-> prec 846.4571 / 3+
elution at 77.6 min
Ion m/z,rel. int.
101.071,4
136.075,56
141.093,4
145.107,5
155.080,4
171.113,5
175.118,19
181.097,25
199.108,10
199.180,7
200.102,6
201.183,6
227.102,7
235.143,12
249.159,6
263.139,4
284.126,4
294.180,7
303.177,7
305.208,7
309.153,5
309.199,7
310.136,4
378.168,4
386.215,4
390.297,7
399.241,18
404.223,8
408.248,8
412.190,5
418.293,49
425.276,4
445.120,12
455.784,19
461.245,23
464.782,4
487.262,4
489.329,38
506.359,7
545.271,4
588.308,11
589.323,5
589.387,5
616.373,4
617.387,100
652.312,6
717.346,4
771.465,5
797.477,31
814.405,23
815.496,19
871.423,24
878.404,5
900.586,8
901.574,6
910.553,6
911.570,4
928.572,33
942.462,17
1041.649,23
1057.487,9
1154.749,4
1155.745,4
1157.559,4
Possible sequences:
* [+304.2054]-IAQPTLLLYVDAGPETM[+15.9949]TQR | 99%
Modified residues: an iTRAQ 8-plex tag on the N-terminus and oxidation on M17 | Molecular formula: C105[13C]7H185N28[15N]O35S | Theoretical neutral mass: 2536.3514 Da | Precursor mass error: -0.8 ppm | Cleavages seen: 12 of 19 | Neutral mass: 2536.349 Da | Stretches of unproven order: P4-T5, Y9-G13, P14-E15, T16-M17
Marked peaks: 617.387 [b3]; 136.075 [imm Y]; 418.293 [b1]; 489.329 [b2]; 928.572 [b6]; 797.477 [b5-H2O]; 181.097 [int(PT-H2O)]; 871.423 [y8-CH4SO]; 814.405 [y7-CH4SO]; 1041.649 [b7]; 175.118 [y1]; 815.496 [b5]; 942.462 [y9-CH4SO]; 235.143 [int(YV-CO)]; 588.308 [y5-CH4SO]; 199.108 [int(PT)]; 1057.487 [y10-CH4SO]; 404.223 [y3]; 900.586 [a6]; 305.208 [whole tag]; 303.177 [y2]; 227.102 [int(PE)]; 390.297 [a1]; 652.312 [y5]; 200.102 [int(AQ)]; 910.553 [b6-H2O]; 878.404 [y7]; 589.387 [a3]; 171.113 [int(PT-CO)]; 378.168 [int(YVD)]; 1155.745 [b8 M+1]; 487.262 [y4-CH4SO]; 911.570 [b6-NH3]; 386.215 [y3-H2O]; 101.071 [imm Q]; 155.080 [int(GP)]; 284.126 [int(GPE)]; 717.346 [y6-CH4SO]; 263.139 [int(YV)]; 1154.749 [b8]; 425.276 [int(PTLL)]

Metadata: Sampled organism(s): Rattus rattus. Sample conditions: material: INS-1E insulinoma cells; strain: INS-1E. Digestion enzyme: trypsin. Run on LTQ Orbitrap Velos, fragmented with HCD.